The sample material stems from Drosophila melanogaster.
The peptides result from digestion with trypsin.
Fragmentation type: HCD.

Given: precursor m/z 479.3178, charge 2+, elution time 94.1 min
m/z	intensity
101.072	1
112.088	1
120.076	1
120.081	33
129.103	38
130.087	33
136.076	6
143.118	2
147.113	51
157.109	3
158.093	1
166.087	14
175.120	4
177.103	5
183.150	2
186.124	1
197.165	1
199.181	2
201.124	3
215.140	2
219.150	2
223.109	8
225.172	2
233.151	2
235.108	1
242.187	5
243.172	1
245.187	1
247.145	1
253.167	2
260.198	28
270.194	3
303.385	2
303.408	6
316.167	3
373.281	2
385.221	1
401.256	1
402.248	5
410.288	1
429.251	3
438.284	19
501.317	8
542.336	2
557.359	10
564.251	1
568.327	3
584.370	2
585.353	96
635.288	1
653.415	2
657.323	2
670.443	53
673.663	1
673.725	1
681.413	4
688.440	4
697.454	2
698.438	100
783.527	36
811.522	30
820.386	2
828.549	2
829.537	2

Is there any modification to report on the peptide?
No.

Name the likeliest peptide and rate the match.
RLPAFIIK (99%)

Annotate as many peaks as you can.
147.11 y1; 260.20 y2; 373.28 y3; 688.44 y6; 270.19 b2; 438.28 b4; 585.35 b5; 698.44 b6; 811.52 b7; 129.10 y1-H2O; 130.09 y1-NH3; 242.19 y2-H2O; 243.17 y2-NH3; 253.17 b2-NH3; 568.33 b5-NH3; 681.41 b6-NH3; 410.29 a4; 557.36 a5; 670.44 a6; 783.53 a7; 316.17 int PAF; 429.25 int LPAF; 542.34 int PAFII; 112.09 imm(R-NH3); 120.08 imm(F)

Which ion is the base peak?
Ion b6 is the peak at m/z 698.438: the first 6 residues (RLPAFI), charge 1+.

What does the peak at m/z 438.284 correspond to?
m/z 438.284 is labelled b4, which refers to the first 4 residues (RLPA), charge 1+.